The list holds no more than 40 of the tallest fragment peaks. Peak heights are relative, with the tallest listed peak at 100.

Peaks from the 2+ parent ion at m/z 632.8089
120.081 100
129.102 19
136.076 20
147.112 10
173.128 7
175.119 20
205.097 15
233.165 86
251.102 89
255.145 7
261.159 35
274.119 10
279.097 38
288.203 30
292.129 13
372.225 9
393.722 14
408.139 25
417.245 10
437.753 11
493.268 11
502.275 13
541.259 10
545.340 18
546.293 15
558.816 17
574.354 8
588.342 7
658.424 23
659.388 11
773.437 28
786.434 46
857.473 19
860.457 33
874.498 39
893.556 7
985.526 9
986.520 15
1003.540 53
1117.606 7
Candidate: DYEAPDVSAAVK
How sure: good, 90%
Modifications: none
Molecular formula: C55H85N13O21
Precursor mass error: +3.9 ppm
Explained intensity: 33%
Backbone bonds with an ion: 5 of 11
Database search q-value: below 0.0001
Peak annotations: {"y1-H2O": 129.102, "imm(Y)": 136.076, "y1": 147.112, "a2": 251.102, "b2": 279.097, "y8²⁺": 393.722, "b3": 408.139, "int PDVSAA": 541.259, "y6": 574.354, "y8": 786.434, "y9": 857.473, "y10": 986.520}

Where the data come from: The sample was sourced from Maribacter sp. MAR_2009_72. Conditions of this sample: strain: MAR_2009_72 (DSM 29384); material: cells; medium: HaHa_100V with 0.3 g/L casamino acids; treatment: galactose; dose: 2 g/L; time: harvest at OD600 0.25. The digesting enzyme was trypsin. The spectra come from Q Exactive HF, and fragmentation was by HCD.